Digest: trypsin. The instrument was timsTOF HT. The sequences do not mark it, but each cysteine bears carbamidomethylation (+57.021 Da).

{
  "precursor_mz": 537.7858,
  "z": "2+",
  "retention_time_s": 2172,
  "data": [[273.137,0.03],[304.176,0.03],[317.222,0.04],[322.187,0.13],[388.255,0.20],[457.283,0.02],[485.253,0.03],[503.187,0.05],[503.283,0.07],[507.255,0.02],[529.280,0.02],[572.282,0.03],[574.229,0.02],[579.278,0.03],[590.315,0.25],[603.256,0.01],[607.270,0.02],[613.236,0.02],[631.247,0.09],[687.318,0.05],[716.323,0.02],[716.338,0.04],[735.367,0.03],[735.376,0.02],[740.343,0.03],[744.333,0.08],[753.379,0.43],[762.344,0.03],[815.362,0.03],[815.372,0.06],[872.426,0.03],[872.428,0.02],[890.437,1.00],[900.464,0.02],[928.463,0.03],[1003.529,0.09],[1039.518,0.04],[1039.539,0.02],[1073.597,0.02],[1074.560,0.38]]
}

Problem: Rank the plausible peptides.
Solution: AIHYSN(deam)AGLK
Posterior probability: 0.99

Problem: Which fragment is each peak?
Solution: 304.176 b3-H2O | 317.222 y3 | 322.187 b3 | 388.255 y4 | 485.253 b4 | 503.187 int HYSN(deam) | 503.283 y5 | 572.282 b5 | 590.315 y6 | 687.318 b6 | 735.367 y7-H2O | 740.343 b7-H2O | 753.379 y7 | 815.372 b8 | 872.426 y8-H2O | 890.437 y8 | 900.464 a9 | 928.463 b9 | 1003.529 y9 | 1074.560 p

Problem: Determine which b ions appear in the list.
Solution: b3, b4, b5, b6, b8 and b9.